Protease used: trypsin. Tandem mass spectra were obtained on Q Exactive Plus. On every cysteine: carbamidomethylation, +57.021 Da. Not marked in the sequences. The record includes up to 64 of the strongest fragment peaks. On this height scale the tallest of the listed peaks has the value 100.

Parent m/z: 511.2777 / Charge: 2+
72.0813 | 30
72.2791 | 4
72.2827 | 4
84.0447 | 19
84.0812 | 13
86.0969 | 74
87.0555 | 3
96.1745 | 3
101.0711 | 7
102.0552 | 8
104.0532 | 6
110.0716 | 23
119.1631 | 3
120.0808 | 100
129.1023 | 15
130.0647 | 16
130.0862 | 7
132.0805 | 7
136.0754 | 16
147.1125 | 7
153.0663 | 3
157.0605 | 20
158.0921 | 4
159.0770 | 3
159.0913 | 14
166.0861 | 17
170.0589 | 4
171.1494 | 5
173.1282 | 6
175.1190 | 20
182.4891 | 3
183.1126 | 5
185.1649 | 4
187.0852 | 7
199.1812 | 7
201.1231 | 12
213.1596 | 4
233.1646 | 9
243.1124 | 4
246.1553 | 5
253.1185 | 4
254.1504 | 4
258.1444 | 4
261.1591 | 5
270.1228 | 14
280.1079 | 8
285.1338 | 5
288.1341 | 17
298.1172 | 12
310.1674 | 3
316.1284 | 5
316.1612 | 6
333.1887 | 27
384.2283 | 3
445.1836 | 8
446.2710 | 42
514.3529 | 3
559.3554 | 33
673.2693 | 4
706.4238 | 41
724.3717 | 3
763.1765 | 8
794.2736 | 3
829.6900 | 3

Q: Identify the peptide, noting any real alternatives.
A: EWFLLSAR
Estimated probability: 0.99

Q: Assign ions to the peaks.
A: immonium E-H2O = 84.04; immonium L/I = 86.10; a1 = 102.06; immonium F = 120.08; y1-NH3 = 158.09; internal SA = 159.08; immonium W = 159.09; internal LS-CO = 173.13; y1 = 175.12; internal LS-H2O = 183.11; internal LS = 201.12; internal FL-CO = 233.16; y2 = 246.16; internal FL = 261.16; a2 = 288.13; b2-H2O = 298.12; b2 = 316.13; y3-NH3 = 316.16; y3 = 333.19; b3-H2O = 445.18; y4 = 446.27; y5 = 559.36; y6 = 706.42

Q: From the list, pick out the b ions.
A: b2.

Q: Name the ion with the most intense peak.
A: The m/z 120.0808 peak is immonium F, meaning the immonium ion of phenylalanine.